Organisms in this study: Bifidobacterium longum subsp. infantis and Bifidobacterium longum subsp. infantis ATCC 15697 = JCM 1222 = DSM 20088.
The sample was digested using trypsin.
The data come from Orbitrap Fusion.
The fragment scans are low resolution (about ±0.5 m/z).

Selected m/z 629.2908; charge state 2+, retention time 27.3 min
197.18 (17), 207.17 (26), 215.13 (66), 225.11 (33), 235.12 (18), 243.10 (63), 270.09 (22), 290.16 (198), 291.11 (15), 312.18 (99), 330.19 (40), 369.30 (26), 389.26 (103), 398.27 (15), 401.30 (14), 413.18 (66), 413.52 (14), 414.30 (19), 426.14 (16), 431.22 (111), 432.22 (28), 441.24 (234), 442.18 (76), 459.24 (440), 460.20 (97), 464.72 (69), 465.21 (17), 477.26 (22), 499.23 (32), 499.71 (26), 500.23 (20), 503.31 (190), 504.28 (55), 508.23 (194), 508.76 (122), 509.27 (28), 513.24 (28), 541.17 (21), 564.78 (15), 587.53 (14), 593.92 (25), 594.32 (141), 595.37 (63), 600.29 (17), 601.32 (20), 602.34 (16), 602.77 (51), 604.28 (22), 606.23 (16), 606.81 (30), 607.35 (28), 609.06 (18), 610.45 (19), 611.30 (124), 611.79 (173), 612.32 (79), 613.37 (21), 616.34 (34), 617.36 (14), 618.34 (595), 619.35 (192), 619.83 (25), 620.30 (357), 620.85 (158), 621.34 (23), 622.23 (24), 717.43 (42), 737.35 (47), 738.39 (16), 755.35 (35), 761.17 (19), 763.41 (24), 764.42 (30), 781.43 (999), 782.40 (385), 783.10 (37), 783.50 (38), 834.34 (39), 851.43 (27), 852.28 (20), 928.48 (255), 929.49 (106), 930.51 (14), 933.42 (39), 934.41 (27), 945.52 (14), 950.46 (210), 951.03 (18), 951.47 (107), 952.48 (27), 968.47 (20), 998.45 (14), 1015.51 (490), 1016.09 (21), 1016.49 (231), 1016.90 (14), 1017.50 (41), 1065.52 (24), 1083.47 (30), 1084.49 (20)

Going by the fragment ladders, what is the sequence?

With m/z 629.2908 and charge 2+, the precursor has a neutral mass of 1256.567 Da.

y series read C-terminus first; origin at water plus a proton (19.018):
y2 290.16: +271.14 = a gap consistent with D + R
y3 389.26: +99.10 = V
y4 503.31: +114.05 = N
y5 618.34: +115.03 = D
y6 781.43: +163.09 = Y
y7 928.48: +147.05 = F
y8 1015.51: +87.03 = S
Difference between MH+ and the last y ion: 242.06 = a gap consistent with E + L/I, or K/Q + N

Here is the b series, read from the N-terminus and starting from a proton (1.007):
b2 243.10: +242.09 = a gap consistent with E + L/I, or K/Q + N
b3 330.19: +87.09 = S
b4 477.26: +147.07 = F
b6 755.35: +278.09 = a gap consistent with D + Y, or F + M, or M + M(+15.99)
b8 968.47: +213.12 = a gap consistent with G + R, or N + V
b9 1083.47: +115.00 = D
How far from the last b ion to MH+ minus water? 156.09 = R

The steps fix [gap 242.09]SFYDNVDR, where a mass stands for residues that they leave open.

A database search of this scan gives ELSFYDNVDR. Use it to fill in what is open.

242.09: EL, 242.127 by calculation
Whole peptide: calculated 1256.567 Da, measured 1256.567.

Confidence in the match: confident
Annotation: 781.43 = y6, 618.34 = y5, 1015.51 = y8, 459.24 = b4-H2O, 782.40 = y6 13C, 620.30 = p-H2O^2+, 928.48 = y7, 950.46 = b8-H2O, 290.16 = y2, 508.23 = y8^2+, 619.35 = y5 13C, 503.31 = y4, 929.49 = y7 13C, 389.26 = y3, 312.18 = b3-H2O, 460.20 = b4-H2O 13C, 464.72 = y7^2+, 215.13 = a2, 243.10 = b2, 504.28 = y4 13C, 737.35 = b6-H2O, 330.19 = b3, 755.35 = b6, 225.11 = b2-H2O, 1083.47 = b9, 764.42 = y6-NH3, 851.43 = b7-H2O, 1065.52 = b9-H2O, 763.41 = y6-H2O, 477.26 = b4, 1084.49 = b9 13C, 601.32 = y5-NH3, 968.47 = b8, 738.39 = b6-H2O 13C